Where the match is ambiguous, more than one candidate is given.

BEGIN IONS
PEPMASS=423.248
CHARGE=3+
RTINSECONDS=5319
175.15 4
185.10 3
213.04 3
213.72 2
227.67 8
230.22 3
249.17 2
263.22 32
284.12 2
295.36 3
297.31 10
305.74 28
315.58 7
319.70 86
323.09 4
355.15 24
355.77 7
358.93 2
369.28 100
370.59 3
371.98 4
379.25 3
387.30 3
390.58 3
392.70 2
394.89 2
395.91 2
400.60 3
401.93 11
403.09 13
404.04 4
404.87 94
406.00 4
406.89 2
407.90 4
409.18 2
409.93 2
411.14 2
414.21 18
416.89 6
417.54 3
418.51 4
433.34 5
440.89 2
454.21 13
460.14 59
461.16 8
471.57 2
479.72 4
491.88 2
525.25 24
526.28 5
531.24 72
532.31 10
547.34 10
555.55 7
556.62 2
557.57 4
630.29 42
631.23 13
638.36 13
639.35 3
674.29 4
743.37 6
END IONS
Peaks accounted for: 369.28 b5^2+, 404.87 b6^2+, 319.70 b4^2+, 531.24 y5, 460.14 y4, 630.29 y6, 263.22 b3^2+, 525.25 b3, 403.09 y3, 631.23 y6 13C, 638.36 b4, 454.21 b2, 532.31 y5 13C, 547.34 b9^2+, 461.16 y4 13C, 743.37 y7, 526.28 b3 13C, 175.15 y1, 404.04 y3 13C, 639.35 b4 13C
Ranking:
  (+229.16)-SHALVAGIDR (0.99)
Formula: C52[13C]4H95N16[15N]O16; Explained intensity: 73%; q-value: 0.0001; Measured neutral mass: 1266.722 Da; Specificity: one end was not made by the enzyme; Order taken from the database: S1-H2, I8-D9

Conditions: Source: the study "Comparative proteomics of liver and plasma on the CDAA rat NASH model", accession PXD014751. Biological source: Rattus norvegicus. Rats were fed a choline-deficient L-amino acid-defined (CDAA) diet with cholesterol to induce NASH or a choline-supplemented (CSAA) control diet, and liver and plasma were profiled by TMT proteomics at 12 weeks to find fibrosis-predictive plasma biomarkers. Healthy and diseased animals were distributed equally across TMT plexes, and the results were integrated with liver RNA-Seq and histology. Sample details: strain: Han Wistar (RjHan:WI); time: 12 weeks on diet; diet: CDAA and CSAA animals mixed in one TMT plex. The protease used was trypsin. Mass spectrometer Orbitrap Fusion Lumos, fragmentation CID. Low-resolution MS/MS; allow 0.5 m/z on fragment masses.